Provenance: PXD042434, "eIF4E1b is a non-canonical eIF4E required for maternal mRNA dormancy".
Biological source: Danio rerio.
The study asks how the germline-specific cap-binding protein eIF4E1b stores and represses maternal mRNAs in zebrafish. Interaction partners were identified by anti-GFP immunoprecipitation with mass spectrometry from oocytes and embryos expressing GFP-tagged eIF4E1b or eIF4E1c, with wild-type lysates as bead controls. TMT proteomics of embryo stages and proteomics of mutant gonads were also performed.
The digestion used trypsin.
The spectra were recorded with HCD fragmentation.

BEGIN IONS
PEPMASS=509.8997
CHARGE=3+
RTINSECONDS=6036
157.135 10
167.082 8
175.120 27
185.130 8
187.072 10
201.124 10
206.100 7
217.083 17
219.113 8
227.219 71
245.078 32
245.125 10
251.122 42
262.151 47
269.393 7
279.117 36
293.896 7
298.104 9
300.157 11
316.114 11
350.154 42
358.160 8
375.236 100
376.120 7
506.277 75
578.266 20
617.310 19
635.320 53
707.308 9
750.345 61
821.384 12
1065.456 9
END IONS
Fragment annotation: y1 = 175.120, y2 = 262.151, y3 = 375.236, y4 = 506.277, y5 = 635.320, y6 = 750.345, y7 = 821.384, y9 = 1065.456, b2 = 279.117, b3 = 350.154, b5 = 578.266, b6 = 707.308, y2-NH3 = 245.125, y5-H2O = 617.310, a2 = 251.122, int AL-CO = 157.135, int AL = 185.130, int AD = 187.072, int LS = 201.124, int DE-CO = 217.083, int FA = 219.113, int DE = 245.078, int DEA-H2O = 298.104, int ALD = 300.157, int DEA = 316.114, int LDE = 358.160, int DEM = 376.120
Peptide call: MFALDEADEMLSR (confident, 99%)
Mods: none
Elemental formula: C64H102N16O23S2
Theoretical neutral mass: 1526.6745 Da
Bonds covered: 11 of 12
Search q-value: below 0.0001
Organism: Danio rerio
Observed mass: 1526.677 Da